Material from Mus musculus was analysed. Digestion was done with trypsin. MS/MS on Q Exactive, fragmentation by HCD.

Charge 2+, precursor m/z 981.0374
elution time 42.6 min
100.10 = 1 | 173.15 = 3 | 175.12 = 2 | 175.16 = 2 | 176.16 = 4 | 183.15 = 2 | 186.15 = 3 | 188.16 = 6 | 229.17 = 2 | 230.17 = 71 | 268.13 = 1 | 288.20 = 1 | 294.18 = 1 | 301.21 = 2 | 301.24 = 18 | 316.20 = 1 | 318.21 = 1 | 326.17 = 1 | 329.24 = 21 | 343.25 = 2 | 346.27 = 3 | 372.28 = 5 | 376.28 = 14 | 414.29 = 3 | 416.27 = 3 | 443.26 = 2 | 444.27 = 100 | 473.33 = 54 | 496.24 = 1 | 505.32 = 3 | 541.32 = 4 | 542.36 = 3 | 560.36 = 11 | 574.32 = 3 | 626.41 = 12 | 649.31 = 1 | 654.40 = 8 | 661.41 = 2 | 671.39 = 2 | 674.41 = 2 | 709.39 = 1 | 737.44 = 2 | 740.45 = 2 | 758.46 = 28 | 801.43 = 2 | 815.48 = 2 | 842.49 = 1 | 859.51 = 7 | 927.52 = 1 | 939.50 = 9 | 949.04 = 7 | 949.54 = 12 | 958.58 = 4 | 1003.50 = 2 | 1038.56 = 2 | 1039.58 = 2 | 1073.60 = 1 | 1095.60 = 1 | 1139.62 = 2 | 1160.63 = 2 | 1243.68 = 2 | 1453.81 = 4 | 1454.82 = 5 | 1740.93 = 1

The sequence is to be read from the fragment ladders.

Precursor m/z 981.0374, charge 2+, neutral mass 1960.060 Da.

With water plus a proton (19.018) as the starting point, the y ladder from the C-terminus reads:
y1 376.28: +357.26 = K(+229.16)
y2 473.33: +97.05 = P
y3 560.36: +87.03 = S
y4 661.41: +101.05 = T
y5 758.46: +97.05 = P
y6 859.51: +101.05 = T
y7 958.58: +99.07 = V
y8 1073.60: +115.02 = D
y9 1160.63: +87.03 = S
From the last y ion to the whole peptide (MH+): 800.44 = a gap that this step does not resolve

b series, read from the N-terminus, beginning at a proton (1.007):
b1 329.24: +328.23 = V with the terminal +229.16
b2 444.27: +115.03 = D
b3 541.32: +97.05 = P
b4 654.40: +113.08 = L/I
b5 801.43: +147.03 = M(+15.99)
b7 1003.50: +202.07 = a mass that would fit A + M, or D + S

Peptide matched to the spectrum: [+229.1629]-VDPIM[+15.9949]SDVTPTSPK[+229.1629], computed mass 1960.059 Da. The masses do not tell L from I, so that choice is not read from the ladders.

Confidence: 99%
Fragment annotation: y1 376.28 | y2 473.33 | y3 560.36 | y4 661.41 | y5 758.46 | y6 859.51 | y7 958.58 | y8 1073.60 | y9 1160.63 | b1 329.24 | b2 444.27 | b3 541.32 | b4 654.40 | b5 801.43 | b7 1003.50 | y3-H2O 542.36 | y5-H2O 740.45 | y6-NH3 842.49 | y10-CH4SO 1243.68 | y12-CH4SO 1453.81 | b5-CH4SO 737.44 | b7-CH4SO 939.50 | b8-CH4SO 1038.56 | b9-CH4SO 1139.62 | a1 301.24 | a2 416.27 | a4 626.41 | prec-CH4SO²⁺ 949.04 | int(DPI) 326.17 | tag ion 230.17 | prec-CH4SO²⁺ isotope 949.54 | b8-CH4SO isotope 1039.58 | y12-CH4SO isotope 1454.82